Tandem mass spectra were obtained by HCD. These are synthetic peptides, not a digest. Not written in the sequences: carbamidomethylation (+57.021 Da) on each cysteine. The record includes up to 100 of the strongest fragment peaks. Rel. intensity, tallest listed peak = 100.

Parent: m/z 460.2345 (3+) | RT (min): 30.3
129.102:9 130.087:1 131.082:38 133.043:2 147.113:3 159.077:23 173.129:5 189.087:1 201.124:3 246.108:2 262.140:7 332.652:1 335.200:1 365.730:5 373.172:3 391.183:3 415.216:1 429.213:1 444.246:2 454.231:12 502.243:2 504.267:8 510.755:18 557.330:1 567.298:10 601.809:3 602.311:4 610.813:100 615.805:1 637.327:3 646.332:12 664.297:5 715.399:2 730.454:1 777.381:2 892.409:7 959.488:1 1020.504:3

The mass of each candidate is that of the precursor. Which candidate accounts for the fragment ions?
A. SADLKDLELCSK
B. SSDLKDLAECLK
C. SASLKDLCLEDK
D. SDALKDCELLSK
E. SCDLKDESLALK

C.

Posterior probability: 99%
Fragment assignments: 129.102 y1-H2O, 130.087 y1-NH3, 131.082 a2, 133.043 immonium C(cam), 147.113 y1, 159.077 b2, 173.129 int SL-CO, 201.124 int SL, 246.108 b3, 262.140 y2, 332.652 y5^2, 373.172 y3-H2O, 391.183 y3, 429.213 b8-H2O^2, 444.246 int SLKD, 454.231 parent-H2O^3, 502.243 y8-NH3^2, 504.267 y4, 510.755 y8^2, 567.298 y9^2, 601.809 y10-H2O^2, 602.311 b6, 610.813 y10^2, 637.327 y11-H2O^2, 646.332 y11^2, 664.297 y5, 715.399 b7, 777.381 y6, 892.409 y7, 1020.504 y8